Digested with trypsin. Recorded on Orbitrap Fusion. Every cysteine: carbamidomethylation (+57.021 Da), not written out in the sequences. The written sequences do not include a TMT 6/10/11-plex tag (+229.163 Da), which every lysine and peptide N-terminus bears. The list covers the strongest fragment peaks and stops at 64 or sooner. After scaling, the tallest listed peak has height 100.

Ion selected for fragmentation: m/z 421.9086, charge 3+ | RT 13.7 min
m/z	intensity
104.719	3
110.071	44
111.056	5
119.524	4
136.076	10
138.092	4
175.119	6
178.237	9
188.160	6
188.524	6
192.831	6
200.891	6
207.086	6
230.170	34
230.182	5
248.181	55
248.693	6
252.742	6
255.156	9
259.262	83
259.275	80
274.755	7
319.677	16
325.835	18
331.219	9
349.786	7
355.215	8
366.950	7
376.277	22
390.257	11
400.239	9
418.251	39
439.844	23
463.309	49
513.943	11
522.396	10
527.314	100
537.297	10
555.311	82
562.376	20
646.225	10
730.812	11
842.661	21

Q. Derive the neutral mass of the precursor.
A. From (m/z − 1.00728) × 3 we get 1262.704 Da.

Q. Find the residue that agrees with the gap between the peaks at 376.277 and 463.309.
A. The separation is 87.032, consistent with serine (S) at residue mass 87.032.

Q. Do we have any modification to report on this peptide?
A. Yes, the peptide carries oxidation on M4.

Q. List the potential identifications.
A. TSHM[Oxidation]VSK
Confidence: very strong, 99%

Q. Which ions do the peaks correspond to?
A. 527.314 a3 | 555.311 b3 | 463.309 y2 | 110.071 imm. H | 418.251 b2 | 230.170 cleaved tag | 376.277 y1 | 562.376 y3 | 390.257 a2 | 537.297 b3-H2O | 331.219 b1 | 400.239 b2-H2O | 355.215 y4++